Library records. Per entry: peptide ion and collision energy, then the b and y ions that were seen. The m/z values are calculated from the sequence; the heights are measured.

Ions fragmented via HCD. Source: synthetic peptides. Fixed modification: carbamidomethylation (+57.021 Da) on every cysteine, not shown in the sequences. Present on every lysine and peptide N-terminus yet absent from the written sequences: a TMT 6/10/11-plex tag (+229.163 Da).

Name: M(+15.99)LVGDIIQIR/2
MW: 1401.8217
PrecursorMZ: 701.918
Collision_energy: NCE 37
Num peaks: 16
175.119 48 y1
288.203 6 y2
377.206 16 b1
416.262 6 y3
490.290 10 b2
529.346 6 y4
589.358 3 b3
642.430 100 y5
757.457 6 y6
761.406 26 b5
814.478 35 y7
874.491 19 b6
913.547 32 y8
987.575 6 b7
1026.631 39 y9
1115.633 3 b8

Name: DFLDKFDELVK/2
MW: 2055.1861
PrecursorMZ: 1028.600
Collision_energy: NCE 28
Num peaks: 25
345.197 19 b1
376.276 77 y1
475.344 18 y2
492.266 8 b2
588.428 18 y3
605.350 8 b3
668.916 100 y7^2
670.369 13 b7^2
717.471 65 y4
720.377 51 b4
726.429 9 y8^2
734.890 6 b8^2
782.971 4 y9^2
791.432 7 b9^2
832.498 7 y5
840.966 24 b10^2
856.505 100 y10^2
979.566 9 y6
1077.635 6 b5
1224.703 4 b6
1336.824 16 y7
1339.730 23 b7
1451.851 3 y8
1468.772 6 b8
1680.925 5 b10

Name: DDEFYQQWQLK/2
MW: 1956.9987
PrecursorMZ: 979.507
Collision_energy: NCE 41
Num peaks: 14
345.197 34 b1
376.276 59 y1
460.224 100 b2
489.360 33 y2
589.267 84 b3
617.418 19 y3
736.335 68 b4
803.498 13 y4
899.398 39 b5
931.556 3 y5
1027.457 35 b6
1059.615 4 y6
1155.516 19 b7
1341.595 4 b8

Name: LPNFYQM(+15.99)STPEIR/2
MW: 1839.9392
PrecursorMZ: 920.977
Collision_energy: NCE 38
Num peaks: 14
175.119 25 y1
288.203 43 y2
343.254 100 b1
440.307 3 b2
514.298 25 y4
554.350 8 b3
615.346 9 y5
701.418 12 b4
702.378 9 y6
849.413 2 y7
864.482 8 b5
977.472 2 y8
992.540 6 b6
1498.699 3 y12

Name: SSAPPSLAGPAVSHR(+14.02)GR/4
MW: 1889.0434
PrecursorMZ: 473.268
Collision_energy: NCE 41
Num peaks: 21
175.119 8 y1
232.140 2 y2
298.507 1 y8^3
317.202 6 b1
363.212 2 y6^2
398.730 4 y7^2
404.234 31 b2
475.271 100 b3
475.768 23 y9^2
511.286 24 y10^2
525.290 1 y16^3
567.828 7 y11^2
572.324 4 b4
611.344 12 y12^2
626.348 3 y5
659.871 11 y13^2
669.377 1 b5
708.397 4 y14^2
756.409 7 b6
858.473 1 b16^2
950.528 1 y9

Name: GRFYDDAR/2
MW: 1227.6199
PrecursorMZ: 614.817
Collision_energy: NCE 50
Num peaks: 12
175.119 65 y1
246.156 100 y2
287.192 6 b1
361.183 9 y3
434.729 3 b5^2
443.293 6 b2
492.243 2 b6^2
639.273 1 y5
753.424 3 b4
786.342 1 y6
868.451 6 b5
983.478 1 b6

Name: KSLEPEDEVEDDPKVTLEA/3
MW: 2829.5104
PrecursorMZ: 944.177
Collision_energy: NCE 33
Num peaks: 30
219.098 5 y2
294.218 5 b1^2
332.182 3 y3
337.734 7 b2^2
394.276 15 b3^2
433.229 1 y4
458.797 92 b4^2
493.808 3 y7^2
507.323 8 b5^2
571.845 21 b6^2
587.428 8 b1
629.358 100 b7^2
674.460 4 b2
693.879 78 b8^2
743.414 32 b9^2
787.544 6 b3
807.935 18 b10^2
865.448 17 b11^2
916.587 28 b4
922.962 33 b12^2
986.608 50 y7
1101.635 8 y8
1142.682 2 b6
1199.651 1 b15^2
1216.662 6 y9
1257.709 5 b7
1345.705 6 y10
1386.752 3 b8
1444.773 1 y11
1485.820 1 b9

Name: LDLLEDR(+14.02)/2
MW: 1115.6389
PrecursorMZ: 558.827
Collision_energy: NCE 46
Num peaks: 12
189.135 100 y1
304.162 31 y2
343.254 11 b1
433.204 4 y3
458.281 77 b2
546.288 5 y4
571.365 29 b3
659.372 22 y5
684.449 9 b4
774.399 5 y6
813.492 3 b5
928.519 2 b6